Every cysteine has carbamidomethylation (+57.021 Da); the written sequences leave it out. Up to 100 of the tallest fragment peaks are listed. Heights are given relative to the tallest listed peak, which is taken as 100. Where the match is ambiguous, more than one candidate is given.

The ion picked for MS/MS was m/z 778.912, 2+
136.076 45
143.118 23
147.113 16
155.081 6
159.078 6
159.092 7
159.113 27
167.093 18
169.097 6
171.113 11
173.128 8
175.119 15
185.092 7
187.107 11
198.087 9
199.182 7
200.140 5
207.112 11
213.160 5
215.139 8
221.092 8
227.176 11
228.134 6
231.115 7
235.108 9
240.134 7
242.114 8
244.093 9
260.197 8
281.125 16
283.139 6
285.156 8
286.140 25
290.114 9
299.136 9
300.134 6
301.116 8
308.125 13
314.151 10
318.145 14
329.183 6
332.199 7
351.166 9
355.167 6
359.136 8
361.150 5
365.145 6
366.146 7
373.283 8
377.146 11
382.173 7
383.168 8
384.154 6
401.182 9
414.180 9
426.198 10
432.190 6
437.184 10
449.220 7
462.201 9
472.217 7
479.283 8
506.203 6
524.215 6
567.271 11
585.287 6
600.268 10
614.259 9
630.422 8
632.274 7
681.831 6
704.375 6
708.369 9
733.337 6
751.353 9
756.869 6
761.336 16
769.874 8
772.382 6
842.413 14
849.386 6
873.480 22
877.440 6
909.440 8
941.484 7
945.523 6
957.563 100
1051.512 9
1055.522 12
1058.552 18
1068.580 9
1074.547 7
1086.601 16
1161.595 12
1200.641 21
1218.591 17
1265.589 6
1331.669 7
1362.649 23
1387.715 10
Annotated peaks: y1 (147.113); y2 (260.197); y3 (373.283); y6 (630.422); y9 (957.563); y9^2+ (479.283); y10 (1086.601); y11 (1200.641); b2 (171.113); b3 (286.140); b6 (600.268); y10-H2O (1068.580); a2 (143.118); int. DAN (301.116); int. PTEGSI (585.287)
Rank 1: GIDANEPTEGSILLK, 99%
Molecular formula: C67H113N17O25; Calculated monoisotopic mass: 1555.8094 Da; Intensity explained: 25%; Cleavages seen: 9 of 14; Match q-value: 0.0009; From protein: Sodium/hydrogen exchanger 9B2 (SLC9B2, Q86UD5); Position in protein: 39-53; Protein's organism: Homo sapiens; Precursor neutral mass: 1555.809 Da; Order not shown by the fragments: G1-I2, P7-E9, G10-I12

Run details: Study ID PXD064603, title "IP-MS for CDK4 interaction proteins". The biological material was derived from Homo sapiens. The digesting enzyme was trypsin. Fragmentation was carried out by HCD, with Orbitrap Fusion Lumos as the instrument.